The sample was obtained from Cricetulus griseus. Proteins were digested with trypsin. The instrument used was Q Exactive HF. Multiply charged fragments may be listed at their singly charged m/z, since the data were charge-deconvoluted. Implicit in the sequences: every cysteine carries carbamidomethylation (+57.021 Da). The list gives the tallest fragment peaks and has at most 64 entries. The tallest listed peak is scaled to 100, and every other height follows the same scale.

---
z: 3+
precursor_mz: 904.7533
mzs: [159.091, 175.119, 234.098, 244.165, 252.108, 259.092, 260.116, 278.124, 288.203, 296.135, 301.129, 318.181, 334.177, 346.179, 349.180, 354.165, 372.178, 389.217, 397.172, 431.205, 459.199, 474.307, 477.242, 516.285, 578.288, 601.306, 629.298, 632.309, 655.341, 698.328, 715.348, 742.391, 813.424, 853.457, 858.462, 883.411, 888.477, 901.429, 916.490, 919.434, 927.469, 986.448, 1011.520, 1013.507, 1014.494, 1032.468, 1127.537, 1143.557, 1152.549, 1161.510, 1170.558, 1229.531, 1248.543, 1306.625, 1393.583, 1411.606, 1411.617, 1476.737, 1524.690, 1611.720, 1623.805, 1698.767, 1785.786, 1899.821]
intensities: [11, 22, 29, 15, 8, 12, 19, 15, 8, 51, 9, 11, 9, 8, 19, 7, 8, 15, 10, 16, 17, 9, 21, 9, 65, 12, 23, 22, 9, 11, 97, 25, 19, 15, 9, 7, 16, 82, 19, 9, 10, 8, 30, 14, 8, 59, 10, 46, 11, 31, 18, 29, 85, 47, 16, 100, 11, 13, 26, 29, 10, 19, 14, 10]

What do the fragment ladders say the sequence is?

The 3+ precursor at m/z 904.7533 corresponds to a neutral mass of 2711.238 Da.

In the y series, reading runs from the C-terminus and begins at water plus a proton (19.018):
y1 175.119: +156.101 = R
y3 349.180: +174.061 = a mass that would fit S + S
y4 477.242: +128.062 = Q
y5 578.288: +101.046 = T
y6 715.348: +137.060 = H
y7 901.429: +186.081 = W
y8 1032.468: +131.039 = M
y9 1161.510: +129.042 = E
y10 1248.543: +87.033 = S
y11 1411.606: +163.063 = Y
y12 1524.690: +113.084 = L/I
y13 1611.720: +87.030 = S
y14 1698.767: +87.047 = S
y15 1785.786: +87.019 = S
y16 1899.821: +114.035 = N
How far from the last y ion to MH+? 812.42 = a gap (residues unknown)

b series, read from the N-terminus, starting from a proton (1.007):
b? 296.135: +295.128 = a gap (residues unknown)
b? 459.199: +163.064 = Y
b? 742.391: +283.192 = a gap (residues unknown)
b? 813.424: +71.033 = A
b? 927.469: +114.045 = N
b? 1014.494: +87.025 = S

Putting the steps together: [gap 295.128]Y[gap 283.192]ANSSSLYSEMWHTQ[gap 174.061]R. This is not a full sequence. Read L as L or I.

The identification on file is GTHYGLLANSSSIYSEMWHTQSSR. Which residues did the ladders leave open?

295.128 Da is GTH, whose residues add up to 295.128.
283.192 Da is GLL, whose residues add up to 283.190.
174.061 Da is SS, whose residues add up to 174.064.
Its calculated mass is 2711.240 Da, and the precursor gives 2711.238.

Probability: 0.99
Ion assignments: 159.091 (Imm-W), 175.119 (y1), 278.124 (b3-H2O), 296.135 (b3), 301.129 (internal HY), 334.177 (internal YGL), 349.180 (y3), 431.205 (a4), 459.199 (b4), 477.242 (y4), 578.288 (y5), 698.328 (y6-NH3), 715.348 (y6), 742.391 (b7), 813.424 (b8), 883.411 (y7-H2O), 901.429 (y7), 927.469 (b9), 1014.494 (b10), 1032.468 (y8), 1127.537 (y20²⁺), 1161.510 (y9), 1170.558 (b12-H2O), 1248.543 (y10), 1393.583 (y11-H2O), 1411.606 (y11), 1524.690 (y12), 1611.720 (y13), 1698.767 (y14), 1785.786 (y15), 1899.821 (y16)